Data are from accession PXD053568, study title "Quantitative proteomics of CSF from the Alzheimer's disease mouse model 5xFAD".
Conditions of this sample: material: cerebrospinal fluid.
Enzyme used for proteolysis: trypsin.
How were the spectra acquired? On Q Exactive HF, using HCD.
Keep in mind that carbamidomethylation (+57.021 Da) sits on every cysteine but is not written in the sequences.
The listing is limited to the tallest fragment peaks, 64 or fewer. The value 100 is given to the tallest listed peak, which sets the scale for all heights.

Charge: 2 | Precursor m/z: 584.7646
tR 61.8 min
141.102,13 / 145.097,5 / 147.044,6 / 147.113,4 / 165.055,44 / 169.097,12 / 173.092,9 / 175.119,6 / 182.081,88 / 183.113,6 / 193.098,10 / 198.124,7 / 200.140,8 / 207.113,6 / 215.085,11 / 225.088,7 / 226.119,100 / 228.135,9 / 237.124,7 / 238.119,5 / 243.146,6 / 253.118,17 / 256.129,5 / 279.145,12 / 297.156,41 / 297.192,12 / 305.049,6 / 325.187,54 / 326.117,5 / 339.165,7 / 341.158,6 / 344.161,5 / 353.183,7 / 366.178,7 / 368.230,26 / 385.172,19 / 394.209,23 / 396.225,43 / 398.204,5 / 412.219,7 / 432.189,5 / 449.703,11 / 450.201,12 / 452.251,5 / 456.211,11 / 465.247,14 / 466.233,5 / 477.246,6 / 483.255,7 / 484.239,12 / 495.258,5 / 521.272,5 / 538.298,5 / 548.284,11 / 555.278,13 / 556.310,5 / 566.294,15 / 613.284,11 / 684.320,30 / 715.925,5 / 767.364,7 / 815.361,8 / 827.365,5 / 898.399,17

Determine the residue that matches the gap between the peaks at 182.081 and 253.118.
Peak-to-peak difference 71.037; matches alanine (A), residue mass 71.037.

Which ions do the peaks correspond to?
182.081 [y1], 253.118 [y2], 169.097 [b2], 256.129 [b3], 456.211 [b5], 555.278 [b6], 684.320 [b7], 815.361 [b8], 238.119 [b3-18], 898.399 [b9-18], 141.102 [a2], 228.135 [a3], 385.172 [int. PSAE], 484.239 [int. PSAEV], 613.284 [int. PSAEVE]

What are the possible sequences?
APSAEVEMTAY
Certainty: very high

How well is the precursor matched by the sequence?
Error in ppm: +2.4 (calculated m/z 584.7632).

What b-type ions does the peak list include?
b2, b3, b5, b6, b7 and b8.